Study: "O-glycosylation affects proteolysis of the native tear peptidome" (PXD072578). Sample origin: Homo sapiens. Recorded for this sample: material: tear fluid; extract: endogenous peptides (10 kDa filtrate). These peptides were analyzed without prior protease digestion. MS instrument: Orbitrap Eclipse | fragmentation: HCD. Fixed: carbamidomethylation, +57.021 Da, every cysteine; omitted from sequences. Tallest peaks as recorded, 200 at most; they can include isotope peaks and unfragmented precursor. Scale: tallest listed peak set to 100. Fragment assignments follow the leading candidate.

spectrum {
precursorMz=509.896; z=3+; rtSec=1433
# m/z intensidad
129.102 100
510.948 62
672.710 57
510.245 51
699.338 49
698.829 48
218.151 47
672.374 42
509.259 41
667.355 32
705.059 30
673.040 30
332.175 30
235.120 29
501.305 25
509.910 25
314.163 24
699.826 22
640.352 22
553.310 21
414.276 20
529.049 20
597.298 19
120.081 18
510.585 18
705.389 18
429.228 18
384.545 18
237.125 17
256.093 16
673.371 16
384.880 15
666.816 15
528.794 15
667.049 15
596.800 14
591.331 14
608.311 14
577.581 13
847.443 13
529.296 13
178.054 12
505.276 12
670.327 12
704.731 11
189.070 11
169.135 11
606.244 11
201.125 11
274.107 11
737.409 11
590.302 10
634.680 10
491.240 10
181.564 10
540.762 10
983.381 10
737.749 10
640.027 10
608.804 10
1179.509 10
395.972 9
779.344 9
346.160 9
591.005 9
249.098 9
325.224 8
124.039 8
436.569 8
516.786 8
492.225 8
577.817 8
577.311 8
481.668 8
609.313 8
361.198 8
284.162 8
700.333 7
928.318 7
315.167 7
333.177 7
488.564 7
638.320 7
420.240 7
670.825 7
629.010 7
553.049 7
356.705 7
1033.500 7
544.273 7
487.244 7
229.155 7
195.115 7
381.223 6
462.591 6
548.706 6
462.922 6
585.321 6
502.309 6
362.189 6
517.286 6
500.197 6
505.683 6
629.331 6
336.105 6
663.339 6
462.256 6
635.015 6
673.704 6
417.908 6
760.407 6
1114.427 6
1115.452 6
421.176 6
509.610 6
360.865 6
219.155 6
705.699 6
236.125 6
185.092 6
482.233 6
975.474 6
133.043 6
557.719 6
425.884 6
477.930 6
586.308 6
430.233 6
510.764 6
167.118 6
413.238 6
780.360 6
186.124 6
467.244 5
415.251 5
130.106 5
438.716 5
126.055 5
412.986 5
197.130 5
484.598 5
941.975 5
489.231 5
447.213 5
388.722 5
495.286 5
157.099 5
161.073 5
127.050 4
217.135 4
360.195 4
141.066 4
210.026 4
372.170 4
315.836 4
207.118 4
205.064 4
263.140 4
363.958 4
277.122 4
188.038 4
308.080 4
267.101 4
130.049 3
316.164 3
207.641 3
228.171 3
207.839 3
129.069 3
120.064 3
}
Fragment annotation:
ion	m/z
y2+ +KA	218.151
y4+ +PV	414.276
y4++	207.641
y5+ +S	501.305
y7+ +CV	760.407
y8+ +S	847.443
y10++ +GK	516.786
y11++ +C	596.800
y12++ +M[Oxidation]	670.327
y12+++	447.213
y13++ +G	698.829
b2+ +MG	189.070
b3+ +M[Oxidation]	336.105
b8+	928.318
b10+ +VS	1114.427
b10++	557.719
b11++ +P	606.244
y2-NH3+	201.125
y12-CH4SO++	638.320
b9-NH3++	505.683
b10-H2O++	548.706
imm. C(cam)	133.043
y2+ M+1	219.155
y5+ M+1	502.309
y10++ M+1	517.286
y11++ M+1	597.298
y12++ M+1	670.825
Candidate sequences:
#1 MGM[Oxidation]CGKSCVSPVKA | secure
Modified residues: oxidation on M3
Chemical formula: C60H106N18O20S4
Cleavages seen: 11 of 13
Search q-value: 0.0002
Protein: Antileukoproteinase (SLPI, P03973)
Organism: Homo sapiens
Precursor neutral mass: 1526.666 Da